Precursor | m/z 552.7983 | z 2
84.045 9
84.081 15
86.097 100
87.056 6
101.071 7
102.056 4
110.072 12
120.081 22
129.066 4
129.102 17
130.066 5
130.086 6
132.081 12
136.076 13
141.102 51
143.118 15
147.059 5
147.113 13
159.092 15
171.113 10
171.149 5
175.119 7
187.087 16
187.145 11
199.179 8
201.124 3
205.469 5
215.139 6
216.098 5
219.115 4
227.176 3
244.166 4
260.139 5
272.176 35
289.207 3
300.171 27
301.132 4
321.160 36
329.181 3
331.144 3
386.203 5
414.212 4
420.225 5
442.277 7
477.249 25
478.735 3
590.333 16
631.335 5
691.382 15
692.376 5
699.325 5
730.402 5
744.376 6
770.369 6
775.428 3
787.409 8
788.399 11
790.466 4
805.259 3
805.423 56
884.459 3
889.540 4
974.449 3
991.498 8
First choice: LWNTLGVC[Propionamide]K, 90%
Modifications: propionamide on C8 | Chemical formula: C50H81N13O13S | Monoisotopic mass: 1103.5798 Da | Share of listed intensity explained: 64% | Backbone bonds with an ion: 8 of 8 | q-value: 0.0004 | Species: Homo sapiens | Measured neutral mass: 1103.582 Da | Residues whose order the peaks leave open: none
Labelled peaks: 84.081 = Imm-K-NH3; 86.097 = Imm-L/I; 87.056 = Imm-N; 129.102 = y(1)-H2O; 130.086 = y(1)-NH3; 143.118 = LG-CO internal; 147.113 = y(1); 159.092 = Imm-W; 171.113 = LG internal; 187.145 = TL-CO internal; 215.139 = TL internal; 216.098 = NT internal; 272.176 = a(2); 300.171 = b(2); 301.132 = WN internal; 321.160 = y(2); 329.181 = NTL internal; 331.144 = GVC[Propionamide] internal; 386.203 = NTLG internal; 414.212 = b(3); 420.225 = y(3); 477.249 = y(4); 590.333 = y(5); 691.382 = y(6); 787.409 = y(7)-H2O; 788.399 = y(7)-NH3; 805.423 = y(7); 991.498 = y(8)

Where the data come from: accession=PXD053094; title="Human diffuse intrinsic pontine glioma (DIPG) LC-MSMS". Sample from Homo sapiens. The sample: material: anti-Flag immunoprecipitate from whole-cell lysate; extract: Flag affinity pull-down, SDS-PAGE gel bands. The protease here was trypsin. Instrument: Q Exactive HF, HCD.